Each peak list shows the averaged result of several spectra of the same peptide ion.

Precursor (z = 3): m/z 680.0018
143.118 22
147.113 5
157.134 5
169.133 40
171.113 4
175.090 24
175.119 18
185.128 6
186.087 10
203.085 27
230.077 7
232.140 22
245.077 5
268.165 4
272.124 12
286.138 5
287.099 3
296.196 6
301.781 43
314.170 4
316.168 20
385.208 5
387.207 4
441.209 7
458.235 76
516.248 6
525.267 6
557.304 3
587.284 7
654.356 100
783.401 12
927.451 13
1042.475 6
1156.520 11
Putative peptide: AMLAEAPVVNDGSEPVPEGR [0.99]
Chemical formula: C86H140N24O31S
Explained intensity: 76%
Bonds covered: 14 of 19
Order not fixed by the main ion series: A1-M2, P7-V8, G12-E14, P17-E18
Peak identities: y6 (654.356), y4 (458.235), b2 (203.085), a2 (175.090), y2 (232.140), b3 (316.168), y1 (175.119), y9 (927.451), b8 (783.401), int. AEA (272.124), y11 (1156.520), y4-NH3 (441.209), b6 (587.284), int. ND (230.077), int. PVVND (525.267), int. PVV (296.196), int. LA (185.128), y10 (1042.475), b5 (516.248), int. LA-CO (157.134), int. LAEA (385.208), b4 (387.207), int. LAE (314.170), int. APV (268.165), y5 (557.304), int. NDG (287.099)

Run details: organism=Escherichia coli. The fragmentation method was HCD.